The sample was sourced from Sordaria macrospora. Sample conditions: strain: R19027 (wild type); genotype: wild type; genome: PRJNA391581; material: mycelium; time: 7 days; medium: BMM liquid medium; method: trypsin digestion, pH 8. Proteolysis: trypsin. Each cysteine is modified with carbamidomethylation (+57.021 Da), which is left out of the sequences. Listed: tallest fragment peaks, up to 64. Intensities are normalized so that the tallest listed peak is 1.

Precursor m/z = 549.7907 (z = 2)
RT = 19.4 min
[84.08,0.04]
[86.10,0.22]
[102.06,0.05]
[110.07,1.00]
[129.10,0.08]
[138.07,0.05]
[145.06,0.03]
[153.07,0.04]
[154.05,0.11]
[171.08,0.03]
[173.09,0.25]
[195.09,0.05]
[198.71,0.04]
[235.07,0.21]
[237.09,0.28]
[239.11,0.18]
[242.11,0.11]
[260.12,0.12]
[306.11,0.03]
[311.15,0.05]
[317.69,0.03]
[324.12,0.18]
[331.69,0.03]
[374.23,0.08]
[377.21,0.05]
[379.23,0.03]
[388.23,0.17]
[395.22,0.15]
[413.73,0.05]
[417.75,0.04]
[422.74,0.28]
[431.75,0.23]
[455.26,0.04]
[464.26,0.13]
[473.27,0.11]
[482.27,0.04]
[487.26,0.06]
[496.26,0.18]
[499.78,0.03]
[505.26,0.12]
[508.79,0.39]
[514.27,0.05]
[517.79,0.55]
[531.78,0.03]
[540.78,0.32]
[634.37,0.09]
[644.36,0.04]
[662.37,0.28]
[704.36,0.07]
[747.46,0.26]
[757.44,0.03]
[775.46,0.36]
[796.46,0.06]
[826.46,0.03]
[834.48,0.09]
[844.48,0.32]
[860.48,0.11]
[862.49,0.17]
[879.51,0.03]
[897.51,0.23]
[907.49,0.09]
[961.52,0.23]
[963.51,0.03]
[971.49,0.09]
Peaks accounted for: {"y2": 237.09, "y3": 324.12, "y7": 704.36, "y9": 961.52, "b2": 239.11, "b3": 395.22, "b6": 662.37, "b6²⁺": 331.69, "b7": 775.46, "b7²⁺": 388.23, "b8": 862.49, "b8²⁺": 431.75, "b9²⁺": 505.26, "y2-CH4SO": 173.09, "y3-CH4SO": 260.12, "y3-H2O": 306.11, "y8-CH4SO": 796.46, "y9-CH4SO": 897.51, "b3-H2O": 377.21, "b6-H2O": 644.36, "b7-H2O": 757.44, "b7-H2O²⁺": 379.23, "b8-H2O": 844.48, "b8-H2O²⁺": 422.74, "b9-H2O²⁺": 496.26, "a6": 634.37, "a7": 747.46, "p-CH4SO²⁺": 517.79, "p-H2O²⁺": 540.78, "int. SM[Oxidation]": 235.07, "immonium L/I": 86.10, "immonium H": 110.07}
Peptide: HTRPGLLSM[Oxidation]A, secure, 99%
Modified residues: oxidation on M9; Precursor mass error: +1.5 ppm; Bonds covered: 7 of 9; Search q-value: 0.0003; From protein: Peptidyl-prolyl cis-trans isomerase (SMACR_01404, A0A8S8ZUD7); Precursor neutral mass: 1097.567 Da